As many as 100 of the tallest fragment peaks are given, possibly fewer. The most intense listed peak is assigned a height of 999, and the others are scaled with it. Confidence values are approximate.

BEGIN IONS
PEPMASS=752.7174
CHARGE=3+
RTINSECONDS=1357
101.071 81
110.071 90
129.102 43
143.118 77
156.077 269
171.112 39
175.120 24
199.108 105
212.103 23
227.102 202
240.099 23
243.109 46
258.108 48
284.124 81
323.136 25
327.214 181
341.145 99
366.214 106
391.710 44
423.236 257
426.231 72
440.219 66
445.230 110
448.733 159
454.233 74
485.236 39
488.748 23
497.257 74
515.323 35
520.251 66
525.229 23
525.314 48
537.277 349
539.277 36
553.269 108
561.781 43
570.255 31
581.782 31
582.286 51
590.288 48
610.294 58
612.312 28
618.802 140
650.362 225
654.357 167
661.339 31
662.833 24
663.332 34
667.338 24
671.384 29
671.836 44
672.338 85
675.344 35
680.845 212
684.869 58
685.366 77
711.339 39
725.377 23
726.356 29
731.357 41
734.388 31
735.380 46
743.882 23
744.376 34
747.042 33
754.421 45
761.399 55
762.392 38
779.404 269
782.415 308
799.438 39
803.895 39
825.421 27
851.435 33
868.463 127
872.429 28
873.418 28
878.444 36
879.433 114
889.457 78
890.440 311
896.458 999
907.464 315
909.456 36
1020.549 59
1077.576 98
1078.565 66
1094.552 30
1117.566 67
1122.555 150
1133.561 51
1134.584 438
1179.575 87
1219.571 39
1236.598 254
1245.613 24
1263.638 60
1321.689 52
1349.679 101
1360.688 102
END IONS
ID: AVRPTEQNPEGGIQEINGPIH (confidence 0.99)
Modified residues: none; Molecular formula: C96H154N30O33; Calculated monoisotopic mass: 2255.1295 Da; Precursor error: +0.4 ppm; From protein: Large ribosomal subunit protein uL24 (rplX, B2UQM2); Location: 47-67; Protein's organism: Akkermansia muciniphila; Precursor neutral mass: 2255.130 Da; Order not shown by the fragments: A1-V2, P4-T5, P19-I20
Marked peaks: 156.08 -> y1; 366.21 -> y3; 423.24 -> y4; 537.28 -> y5; 650.36 -> y6; 779.40 -> y7; 907.46 -> y8; 454.23 -> y8^2+; 1020.55 -> y9; 1077.58 -> y10; 1134.58 -> y11; 1263.64 -> y12; 1360.69 -> y13; 680.85 -> y13^2+; 171.11 -> b2; 327.21 -> b3; 525.31 -> b5; 654.36 -> b6; 782.42 -> b7; 391.71 -> b7^2+; 896.46 -> b8; 448.73 -> b8^2+; 497.26 -> b9^2+; 1122.56 -> b10; 561.78 -> b10^2+; 1179.58 -> b11; 590.29 -> b11^2+; 1236.60 -> b12; 618.80 -> b12^2+; 1349.68 -> b13; 675.34 -> b13^2+; 803.90 -> b15^2+; 520.25 -> y5-NH3; 761.40 -> y7-H2O; 889.46 -> y8-H2O; 890.44 -> y8-NH3; 445.23 -> y8-H2O^2+; 1117.57 -> y11-NH3; 1245.61 -> y12-H2O; 671.84 -> y13-H2O^2+; 672.34 -> y13-NH3^2+; 878.44 -> b8-H2O; 879.43 -> b8-NH3; 440.22 -> b8-NH3^2+; 488.75 -> b9-NH3^2+; 553.27 -> b10-NH3^2+; 581.78 -> b11-NH3^2+; 1219.57 -> b12-NH3; 610.29 -> b12-NH3^2+; 851.44 -> b16-H2O^2+; 143.12 -> a2; 754.42 -> a7; 868.46 -> a8; 1094.55 -> a10; 1321.69 -> a13; 747.04 -> precursor-NH3^3+; 199.11 -> internal PT; 212.10 -> internal NP; 227.10 -> internal PE; 240.10 -> internal EQ-H2O; 243.11 -> internal QN; 258.11 -> internal EQ; 284.12 -> internal PEG; 323.14 -> internal NPE-H2O; 341.15 -> internal NPE; 485.24 -> internal QEIN; 570.26 -> internal PTEQN; 582.29 -> internal PEGGIQ; 101.07 -> Imm-Q; 110.07 -> Imm-H

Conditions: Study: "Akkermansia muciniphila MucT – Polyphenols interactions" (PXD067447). The sample material stems from Akkermansia muciniphila ATCC BAA-835. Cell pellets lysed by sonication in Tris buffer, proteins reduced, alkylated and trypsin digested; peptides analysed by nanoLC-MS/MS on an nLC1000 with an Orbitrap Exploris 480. Conditions of this sample: strain: MucT (ATCC BAA-835); material: cells; medium: basal medium; treatment: vehicle control; time: 12 h. Digest: trypsin. Recorded with HCD fragmentation (instrument: Orbitrap Exploris 480).